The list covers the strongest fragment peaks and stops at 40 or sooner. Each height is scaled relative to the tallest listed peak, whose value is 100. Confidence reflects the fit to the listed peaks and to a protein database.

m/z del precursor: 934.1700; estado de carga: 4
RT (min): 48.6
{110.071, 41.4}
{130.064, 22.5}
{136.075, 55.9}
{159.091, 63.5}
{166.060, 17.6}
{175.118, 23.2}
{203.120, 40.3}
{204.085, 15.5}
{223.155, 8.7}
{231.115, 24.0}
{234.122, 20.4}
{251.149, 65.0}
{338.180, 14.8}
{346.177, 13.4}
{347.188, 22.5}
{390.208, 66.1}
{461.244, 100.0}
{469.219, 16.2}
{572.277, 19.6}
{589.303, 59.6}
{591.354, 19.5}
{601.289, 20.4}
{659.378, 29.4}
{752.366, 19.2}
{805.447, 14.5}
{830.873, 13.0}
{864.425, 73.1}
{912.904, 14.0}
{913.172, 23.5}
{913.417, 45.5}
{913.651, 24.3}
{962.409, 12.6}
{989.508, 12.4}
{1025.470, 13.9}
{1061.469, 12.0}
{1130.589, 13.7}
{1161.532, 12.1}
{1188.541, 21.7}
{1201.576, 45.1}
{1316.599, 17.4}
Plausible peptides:
1) [Carbamyl]-MVVGGAQAGDAGTYHC[Carbamidomethyl]TAAEWIQDPDGSWAQIAEK, 60%
Measured neutral mass: 3732.651 Da
Matched peaks: imm H 110.071; imm Y 136.075; imm W 159.091; y(3) 347.188; b(5)-H2O 469.219; y(11)²⁺ 601.289; y(6) 659.378; y(9) 989.508; y(11) 1201.576; y(12) 1316.599

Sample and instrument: The material is from Homo sapiens. The protease here was trypsin. Fragmentation was done with HCD.